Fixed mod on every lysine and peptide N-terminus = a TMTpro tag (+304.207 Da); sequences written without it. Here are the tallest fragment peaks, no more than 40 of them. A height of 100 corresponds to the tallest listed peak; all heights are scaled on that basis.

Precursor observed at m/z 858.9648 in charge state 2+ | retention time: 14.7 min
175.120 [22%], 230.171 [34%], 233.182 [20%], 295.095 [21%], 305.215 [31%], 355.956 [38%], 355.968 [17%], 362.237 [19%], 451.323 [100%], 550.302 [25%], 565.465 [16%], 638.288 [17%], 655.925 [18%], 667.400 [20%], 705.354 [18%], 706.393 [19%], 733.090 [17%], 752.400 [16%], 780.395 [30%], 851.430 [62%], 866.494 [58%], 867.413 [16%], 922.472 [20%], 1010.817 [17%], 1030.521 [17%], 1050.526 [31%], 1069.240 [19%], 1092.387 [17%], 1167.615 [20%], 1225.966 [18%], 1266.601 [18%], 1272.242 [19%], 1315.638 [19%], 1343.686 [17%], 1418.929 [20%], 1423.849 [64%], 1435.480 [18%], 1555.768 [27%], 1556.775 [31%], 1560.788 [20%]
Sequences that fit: {"GGMTEAAQTDK": "99%"}
PTMs: only the fixed ones
Matched intensity: 43%
Cleavages seen: 7 of 10
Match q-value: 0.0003
From protein: BAG family molecular chaperone regulator 3 (Bag3, Q9JLV1)
Order not shown by the fragments: G2-M3, T4-E5, T9-D10
Explained peaks: [(305.215, "intact tag"), (362.237, "b1"), (451.323, "y1"), (550.302, "b3"), (667.400, "y3"), (752.400, "a5"), (780.395, "b5"), (851.430, "b6"), (866.494, "y5"), (922.472, "b7"), (1050.526, "b8"), (1167.615, "y8"), (1266.601, "b10")]

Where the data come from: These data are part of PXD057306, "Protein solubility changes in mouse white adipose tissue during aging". organism=Mus musculus. The study examines how protein solubility (the insoluble proteome) changes in mouse white adipose tissue with aging. Soluble and insoluble tissue fractions were labeled with 18-plex TMT, pooled into one mix, and analyzed as a series of basic pH reverse phase fractions. Sample details: run type: fraction series; material: white adipose tissue; fraction: basic pH reverse phase fraction 19. Digestion protease: trypsin. Instrument used: Q Exactive HF. Fragmentation used: HCD.